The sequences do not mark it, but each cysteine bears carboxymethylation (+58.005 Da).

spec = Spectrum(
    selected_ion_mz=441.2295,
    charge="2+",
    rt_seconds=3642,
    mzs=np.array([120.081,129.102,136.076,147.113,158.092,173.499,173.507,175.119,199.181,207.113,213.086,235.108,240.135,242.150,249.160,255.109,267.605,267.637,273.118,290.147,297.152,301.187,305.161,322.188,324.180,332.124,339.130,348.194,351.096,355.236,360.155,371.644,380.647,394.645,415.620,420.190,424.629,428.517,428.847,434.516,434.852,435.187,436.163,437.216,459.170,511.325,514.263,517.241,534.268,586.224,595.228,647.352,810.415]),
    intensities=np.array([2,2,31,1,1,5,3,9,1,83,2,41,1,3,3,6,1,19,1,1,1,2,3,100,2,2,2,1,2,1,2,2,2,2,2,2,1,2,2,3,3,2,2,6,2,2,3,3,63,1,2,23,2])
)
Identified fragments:
mz,ion
175.119,y1
322.188,y2
437.216,y3
534.268,y4
267.637,y4++
647.352,y5
324.180,y5++
810.415,y6
235.108,b2
348.194,b3
158.092,y1-NH3
305.161,y2-NH3
420.190,y3-NH3
517.241,y4-NH3
207.113,a2
213.086,int(PD)
360.155,int(PDF)
120.081,immonium F
136.076,immonium Y
Interpretation: AYLPDFR
Estimated confidence: 99%
Modified residues: none
Elemental formula: C42H60N10O11
Calculated mass: 880.4443 Da
Precursor error: +0.2 ppm
Explained intensity: 85%
Observed mass: 880.444 Da

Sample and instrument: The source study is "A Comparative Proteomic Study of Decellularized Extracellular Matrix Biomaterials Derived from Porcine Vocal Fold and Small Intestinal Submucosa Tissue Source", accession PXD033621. Organism: Sus scrofa. Sample conditions: material: vocal fold; treatment: native (not decellularized). Enzyme: trypsin. What were the spectra measured on? Orbitrap Fusion.